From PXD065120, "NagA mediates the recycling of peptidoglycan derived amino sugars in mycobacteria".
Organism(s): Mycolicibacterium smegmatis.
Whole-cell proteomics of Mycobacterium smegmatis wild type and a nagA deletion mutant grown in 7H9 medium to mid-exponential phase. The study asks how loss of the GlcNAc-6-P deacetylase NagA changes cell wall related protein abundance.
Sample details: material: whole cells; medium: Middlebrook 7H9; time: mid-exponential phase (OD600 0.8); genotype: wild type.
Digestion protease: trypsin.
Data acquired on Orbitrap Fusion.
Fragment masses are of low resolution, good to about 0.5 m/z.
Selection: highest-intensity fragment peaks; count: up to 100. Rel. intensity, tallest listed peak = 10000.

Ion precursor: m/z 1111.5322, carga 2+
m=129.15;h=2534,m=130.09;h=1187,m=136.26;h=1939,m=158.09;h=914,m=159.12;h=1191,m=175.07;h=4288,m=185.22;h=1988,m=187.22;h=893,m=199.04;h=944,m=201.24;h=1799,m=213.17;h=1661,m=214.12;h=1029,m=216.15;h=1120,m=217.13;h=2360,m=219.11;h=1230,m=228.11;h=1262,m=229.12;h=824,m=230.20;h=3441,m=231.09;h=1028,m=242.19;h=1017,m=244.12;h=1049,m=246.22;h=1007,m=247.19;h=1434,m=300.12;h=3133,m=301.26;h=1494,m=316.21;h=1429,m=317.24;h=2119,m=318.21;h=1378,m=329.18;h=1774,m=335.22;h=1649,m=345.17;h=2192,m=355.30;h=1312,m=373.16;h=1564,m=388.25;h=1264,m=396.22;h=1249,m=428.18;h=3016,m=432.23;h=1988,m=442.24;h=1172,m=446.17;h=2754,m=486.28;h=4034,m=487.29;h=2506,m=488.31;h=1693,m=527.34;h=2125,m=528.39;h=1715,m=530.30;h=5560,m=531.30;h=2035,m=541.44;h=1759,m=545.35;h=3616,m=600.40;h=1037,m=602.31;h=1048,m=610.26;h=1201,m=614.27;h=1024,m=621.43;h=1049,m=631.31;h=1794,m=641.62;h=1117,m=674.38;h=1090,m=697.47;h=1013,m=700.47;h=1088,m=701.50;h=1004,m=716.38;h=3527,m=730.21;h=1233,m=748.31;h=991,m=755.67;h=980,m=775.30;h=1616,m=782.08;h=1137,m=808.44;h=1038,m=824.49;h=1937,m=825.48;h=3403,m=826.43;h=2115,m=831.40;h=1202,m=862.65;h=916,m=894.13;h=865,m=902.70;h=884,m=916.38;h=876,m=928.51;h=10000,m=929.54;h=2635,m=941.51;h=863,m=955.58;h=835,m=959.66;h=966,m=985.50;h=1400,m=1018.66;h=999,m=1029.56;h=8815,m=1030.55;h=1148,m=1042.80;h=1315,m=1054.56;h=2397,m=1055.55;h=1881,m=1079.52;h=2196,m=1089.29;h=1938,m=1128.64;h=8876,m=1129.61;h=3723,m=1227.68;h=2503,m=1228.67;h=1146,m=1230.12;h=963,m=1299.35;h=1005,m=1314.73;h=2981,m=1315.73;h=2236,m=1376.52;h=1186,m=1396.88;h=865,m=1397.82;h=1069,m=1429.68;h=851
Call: TDTQVTFDSVVTPDADAAAAAR, probability 0.99
Molecular formula: C93H148N26O37; Calculated mass: 2221.0499 Da; Precursor error: -0.0 ppm; Residues the ladder does not order: T1-D2, T6-F7, A15-D16
What each peak is:
* 175.07 = y1
* 246.22 = y2
* 317.24 = y3
* 388.25 = y4
* 530.30 = y6
* 716.38 = y8
* 831.40 = y9
* 928.51 = y10
* 1029.56 = y11
* 1128.64 = y12
* 1227.68 = y13
* 1314.73 = y14
* 1429.68 = y15
* 217.13 = b2
* 318.21 = b3
* 446.17 = b4
* 545.35 = b5
* 442.24 = y5-NH3
* 199.04 = b2-H2O
* 300.12 = b3-H2O
* 428.18 = b4-H2O
* 527.34 = b5-H2O
* 531.30 = y6 M+1
* 929.54 = y10 M+1
* 1030.55 = y11 M+1
* 1129.61 = y12 M+1
* 1228.67 = y13 M+1
* 1315.73 = y14 M+1